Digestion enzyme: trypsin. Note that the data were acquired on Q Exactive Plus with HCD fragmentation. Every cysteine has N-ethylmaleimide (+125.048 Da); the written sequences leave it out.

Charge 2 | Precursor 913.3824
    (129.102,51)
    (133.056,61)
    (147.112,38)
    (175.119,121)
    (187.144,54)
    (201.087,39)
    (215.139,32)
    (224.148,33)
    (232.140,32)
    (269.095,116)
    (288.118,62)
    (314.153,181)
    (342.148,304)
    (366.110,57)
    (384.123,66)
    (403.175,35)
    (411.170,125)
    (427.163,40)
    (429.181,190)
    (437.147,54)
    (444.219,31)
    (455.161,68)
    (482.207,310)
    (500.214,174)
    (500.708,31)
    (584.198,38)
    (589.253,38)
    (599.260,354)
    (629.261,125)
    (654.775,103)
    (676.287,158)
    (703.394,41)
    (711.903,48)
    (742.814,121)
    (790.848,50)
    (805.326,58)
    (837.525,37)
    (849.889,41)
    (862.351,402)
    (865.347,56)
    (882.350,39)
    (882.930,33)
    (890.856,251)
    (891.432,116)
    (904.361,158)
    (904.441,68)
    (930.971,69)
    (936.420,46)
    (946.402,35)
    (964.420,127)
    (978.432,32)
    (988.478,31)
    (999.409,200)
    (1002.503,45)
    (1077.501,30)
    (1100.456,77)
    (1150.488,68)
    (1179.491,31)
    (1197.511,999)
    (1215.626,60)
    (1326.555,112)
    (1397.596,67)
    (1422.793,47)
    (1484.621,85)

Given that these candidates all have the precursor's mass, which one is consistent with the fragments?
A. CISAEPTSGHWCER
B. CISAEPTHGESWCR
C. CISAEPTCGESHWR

B fits best. b and y ion matches: 13 for A, 20 for B and 13 for C.

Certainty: 0.99
Ion assignments: {"y1": 175.119, "internal AE": 201.087, "internal SAE": 288.118, "a2": 314.153, "b2": 342.148, "y2": 403.175, "b3-H2O": 411.170, "b3": 429.181, "b4-H2O": 482.207, "b4": 500.214, "y3": 589.253, "y9 2+": 599.260, "b5": 629.261, "y10-H2O 2+": 654.775, "y4": 676.287, "y12 2+": 742.814, "y13-NH3 2+": 790.848, "y5": 805.326, "y6": 862.351, "a8": 936.420, "b8-H2O": 946.402, "b8": 964.420, "y7": 999.409, "y8": 1100.456, "b10": 1150.488, "y9-H2O": 1179.491, "y9": 1197.511, "y10": 1326.555, "y11": 1397.596, "y12": 1484.621}